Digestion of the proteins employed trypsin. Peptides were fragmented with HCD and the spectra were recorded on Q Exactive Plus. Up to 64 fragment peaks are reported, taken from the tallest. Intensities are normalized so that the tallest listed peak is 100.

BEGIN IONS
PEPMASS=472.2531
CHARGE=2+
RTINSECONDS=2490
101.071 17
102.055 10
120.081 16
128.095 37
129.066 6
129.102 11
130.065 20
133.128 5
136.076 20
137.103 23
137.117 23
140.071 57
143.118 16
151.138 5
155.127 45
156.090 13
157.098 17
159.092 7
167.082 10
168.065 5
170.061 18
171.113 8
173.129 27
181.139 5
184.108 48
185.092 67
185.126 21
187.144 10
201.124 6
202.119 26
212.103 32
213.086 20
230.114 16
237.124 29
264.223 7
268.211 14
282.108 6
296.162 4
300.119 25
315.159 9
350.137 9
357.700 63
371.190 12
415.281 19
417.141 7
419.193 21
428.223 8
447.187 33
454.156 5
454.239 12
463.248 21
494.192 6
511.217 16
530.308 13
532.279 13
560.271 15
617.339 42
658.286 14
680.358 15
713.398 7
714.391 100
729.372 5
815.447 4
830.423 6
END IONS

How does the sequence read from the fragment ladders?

Taking the precursor at m/z 472.2531 with its charge of 2+, we get a neutral mass of 942.492 Da.

Start at 19.018 (water plus a proton) and follow the y series from the C-terminus:
y1 155.127: +136.109 = K(+8.01)
y2 268.211: +113.084 = L/I
y3 415.281: +147.070 = F
y4 530.308: +115.027 = D
y5 617.339: +87.031 = S
y6 714.391: +97.052 = P
y7 815.447: +101.056 = T
Step from the last y ion to MH+: 128.05 = Q

Peptide match QTPSDFLK(+8.01); calc. mass 942.490 Da. These steps cannot tell L from I.

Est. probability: 0.99
Ions assigned: 155.13 = y1 | 268.21 = y2 | 415.28 = y3 | 530.31 = y4 | 617.34 = y5 | 714.39 = y6 | 357.70 = y6(2+) | 815.45 = y7 | 230.11 = b2 | 137.12 = y1-18 | 212.10 = b2-18 | 213.09 = b2-17 | 511.22 = b5-18 | 658.29 = b6-18 | 101.07 = a1 | 202.12 = a2 | 463.25 = precursor-18(2+) | 282.11 = internal PSD-18 | 300.12 = internal PSD | 350.14 = internal SDF | 447.19 = internal PSDF | 560.27 = internal PSDFL | 120.08 = immonium F